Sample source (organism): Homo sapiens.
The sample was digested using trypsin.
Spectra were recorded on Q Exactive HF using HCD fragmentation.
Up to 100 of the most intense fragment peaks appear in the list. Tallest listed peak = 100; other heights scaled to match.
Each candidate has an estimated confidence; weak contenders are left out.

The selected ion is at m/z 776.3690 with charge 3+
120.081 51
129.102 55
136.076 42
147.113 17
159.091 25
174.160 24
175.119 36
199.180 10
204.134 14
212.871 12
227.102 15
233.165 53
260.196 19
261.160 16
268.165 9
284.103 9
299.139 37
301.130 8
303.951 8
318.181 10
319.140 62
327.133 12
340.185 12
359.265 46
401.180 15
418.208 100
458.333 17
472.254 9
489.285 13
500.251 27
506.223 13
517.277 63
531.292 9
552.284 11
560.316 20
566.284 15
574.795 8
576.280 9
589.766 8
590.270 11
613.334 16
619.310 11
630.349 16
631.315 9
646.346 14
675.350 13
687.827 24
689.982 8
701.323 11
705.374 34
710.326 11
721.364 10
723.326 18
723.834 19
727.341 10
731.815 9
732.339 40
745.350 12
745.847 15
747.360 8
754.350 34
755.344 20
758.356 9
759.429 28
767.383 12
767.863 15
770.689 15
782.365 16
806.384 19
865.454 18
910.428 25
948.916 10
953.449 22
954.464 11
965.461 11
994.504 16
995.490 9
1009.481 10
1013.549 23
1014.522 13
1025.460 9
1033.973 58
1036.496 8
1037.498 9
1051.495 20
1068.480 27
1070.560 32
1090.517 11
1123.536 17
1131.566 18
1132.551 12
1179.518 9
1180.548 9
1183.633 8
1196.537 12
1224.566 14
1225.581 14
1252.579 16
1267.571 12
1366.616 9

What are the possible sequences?
FLGLYRDEHQDFMDEQKR - 99%

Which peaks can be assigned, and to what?
120.081 imm. F
136.076 imm. Y
175.119 y1
233.165 a2
261.160 b2
318.181 b3
401.180 int(RDE)
560.316 y4
566.284 b9^2
589.766 y9-H2O^2
590.270 y9-H2O^2+i
687.827 b11^2
727.341 y17^3
770.689 parent-NH3^3
806.384 y6
865.454 b7
948.916 b15^2
953.449 y7
994.504 b8
1025.460 y16-NH3^2
1033.973 y16^2
1068.480 y8
1090.517 y17^2
1131.566 b9
1179.518 y9-NH3
1196.537 y9